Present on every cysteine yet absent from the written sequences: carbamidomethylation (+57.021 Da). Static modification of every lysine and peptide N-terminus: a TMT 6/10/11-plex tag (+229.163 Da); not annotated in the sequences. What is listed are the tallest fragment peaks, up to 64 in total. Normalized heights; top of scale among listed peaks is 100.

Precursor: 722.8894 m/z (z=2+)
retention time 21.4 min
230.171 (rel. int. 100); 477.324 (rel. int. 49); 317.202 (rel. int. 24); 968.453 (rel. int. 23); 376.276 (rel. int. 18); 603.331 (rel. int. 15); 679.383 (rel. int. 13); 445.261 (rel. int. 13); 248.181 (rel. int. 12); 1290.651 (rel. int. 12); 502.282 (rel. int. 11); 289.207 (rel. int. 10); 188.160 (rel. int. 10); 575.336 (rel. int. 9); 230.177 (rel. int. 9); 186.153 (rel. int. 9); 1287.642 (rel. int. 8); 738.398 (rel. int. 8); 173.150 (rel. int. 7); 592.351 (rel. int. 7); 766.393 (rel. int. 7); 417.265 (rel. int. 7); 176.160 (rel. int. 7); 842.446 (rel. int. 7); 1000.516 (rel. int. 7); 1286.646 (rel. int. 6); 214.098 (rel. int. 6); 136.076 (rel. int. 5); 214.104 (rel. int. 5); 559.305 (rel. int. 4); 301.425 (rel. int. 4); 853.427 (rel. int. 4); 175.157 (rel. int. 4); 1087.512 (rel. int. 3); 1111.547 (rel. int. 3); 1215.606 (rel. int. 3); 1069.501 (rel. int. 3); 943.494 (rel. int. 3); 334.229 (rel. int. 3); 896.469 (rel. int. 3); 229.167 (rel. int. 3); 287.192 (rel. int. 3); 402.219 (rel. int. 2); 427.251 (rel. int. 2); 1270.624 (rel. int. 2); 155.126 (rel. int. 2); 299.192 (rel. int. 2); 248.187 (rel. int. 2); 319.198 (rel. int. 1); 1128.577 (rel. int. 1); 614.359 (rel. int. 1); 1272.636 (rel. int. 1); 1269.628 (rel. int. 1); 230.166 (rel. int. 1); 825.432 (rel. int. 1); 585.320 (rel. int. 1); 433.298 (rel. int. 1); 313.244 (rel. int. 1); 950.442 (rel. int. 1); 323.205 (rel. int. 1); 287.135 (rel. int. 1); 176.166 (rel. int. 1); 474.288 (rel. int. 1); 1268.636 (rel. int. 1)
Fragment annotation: 376.276 y1, 477.324 y2, 592.351 y3, 679.383 y4, 842.446 y5, 943.494 y6, 1000.516 y7, 1128.577 y8, 317.202 b1, 445.261 b2, 502.282 b3, 603.331 b4, 766.393 b5, 853.427 b6, 968.453 b7, 1069.501 b8, 1111.547 y8-NH3, 427.251 b2-H2O, 585.320 b4-H2O, 950.442 b7-H2O, 289.207 a1, 417.265 a2, 474.288 a3, 575.336 a4, 738.398 a5, 825.432 a6, 287.135 internal QGT, 136.076 imm. Y, 230.171 intact tag
Likeliest peptide: SQGTYSDTK
Match confidence: 99%
PTMs: only the fixed ones
Monoisotopic mass: 1443.7611 Da
Mass error: +2.2 ppm
Explained intensity: 71%
Protein: Microtubule-associated protein 2 (Map2, P20357)
Protein positions: 63-71
Taxon: Mus musculus
Measured neutral mass: 1443.764 Da
Residues the ladder does not order: none

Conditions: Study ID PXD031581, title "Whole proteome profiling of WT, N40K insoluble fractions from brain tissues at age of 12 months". Sampled organism(s): Mus musculus. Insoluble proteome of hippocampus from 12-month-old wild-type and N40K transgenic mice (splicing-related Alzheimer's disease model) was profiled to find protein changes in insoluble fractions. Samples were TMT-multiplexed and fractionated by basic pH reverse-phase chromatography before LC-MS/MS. Proteolysis: trypsin. Mass spectrometer Q Exactive HF, fragmentation HCD.